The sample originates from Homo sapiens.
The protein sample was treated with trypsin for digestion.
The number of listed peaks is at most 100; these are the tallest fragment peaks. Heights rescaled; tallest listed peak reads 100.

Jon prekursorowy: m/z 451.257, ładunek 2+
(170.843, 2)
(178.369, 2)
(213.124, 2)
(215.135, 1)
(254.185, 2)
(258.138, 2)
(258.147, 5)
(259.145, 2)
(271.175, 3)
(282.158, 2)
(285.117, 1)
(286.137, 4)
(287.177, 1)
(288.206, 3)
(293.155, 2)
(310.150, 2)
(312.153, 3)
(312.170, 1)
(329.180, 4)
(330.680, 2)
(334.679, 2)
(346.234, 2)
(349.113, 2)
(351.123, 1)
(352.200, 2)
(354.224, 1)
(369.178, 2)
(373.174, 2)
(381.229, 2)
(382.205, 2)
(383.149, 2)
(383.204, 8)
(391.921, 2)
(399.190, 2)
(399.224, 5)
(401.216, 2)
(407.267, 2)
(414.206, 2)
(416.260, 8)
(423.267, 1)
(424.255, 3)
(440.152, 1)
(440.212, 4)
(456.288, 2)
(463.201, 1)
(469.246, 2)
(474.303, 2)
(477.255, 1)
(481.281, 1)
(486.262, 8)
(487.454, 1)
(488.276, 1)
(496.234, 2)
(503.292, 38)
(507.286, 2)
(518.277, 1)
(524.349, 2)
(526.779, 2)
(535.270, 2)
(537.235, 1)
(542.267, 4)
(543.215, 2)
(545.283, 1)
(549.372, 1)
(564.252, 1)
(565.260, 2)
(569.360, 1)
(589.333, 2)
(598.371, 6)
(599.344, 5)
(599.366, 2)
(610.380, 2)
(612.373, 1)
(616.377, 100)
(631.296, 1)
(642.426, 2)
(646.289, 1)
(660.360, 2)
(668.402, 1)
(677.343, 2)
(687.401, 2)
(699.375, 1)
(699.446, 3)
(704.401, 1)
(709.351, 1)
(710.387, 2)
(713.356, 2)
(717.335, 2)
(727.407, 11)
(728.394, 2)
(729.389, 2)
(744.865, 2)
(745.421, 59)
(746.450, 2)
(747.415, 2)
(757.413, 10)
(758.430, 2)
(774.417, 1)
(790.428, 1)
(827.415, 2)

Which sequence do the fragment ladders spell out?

Precursor: m/z 451.257; charge: 2+; neutral mass: 900.499 Da.

y ladder, starting at 19.018 for water plus a proton, read from the C-terminus:
y2 288.206: +269.188 = a mass that would fit L/I + R
y3 416.260: +128.054 = Q
y4 503.292: +87.032 = S
y5 616.377: +113.085 = L/I
y6 745.421: +129.044 = E
Step from the last y ion to MH+: 156.09 = V with the terminal +57.02

b ladder as read from the N-terminus, with a proton (1.007) as the base:
b2 286.137: +285.130 = a mass that would fit E + R, or V + W
b3 399.224: +113.087 = L/I
b4 486.262: +87.038 = S
b6 727.407: +241.145 = a mass that would fit L/I + Q
Last b ion to MH+ minus water: 156.09 = R

The complement of y 288.206 lies 113.10 from b 727.407: L/I

[Carbamidomethyl]-VELSQLR matches; calculated mass 900.503 Da. The masses do not tell L from I, so that choice is not read from the ladders.

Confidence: 0.85
Assigned peaks: 258.147 -> a2+, 271.175 -> y2-NH3+, 286.137 -> b2+, 288.206 -> y2+, 329.180 -> int LSQ, 399.224 -> b3+, 416.260 -> y3+, 486.262 -> b4+, 503.292 -> y4+, 598.371 -> y5-H2O+, 599.344 -> y5-NH3+, 616.377 -> y5+, 727.407 -> b6+, 728.394 -> y6-NH3+, 745.421 -> y6+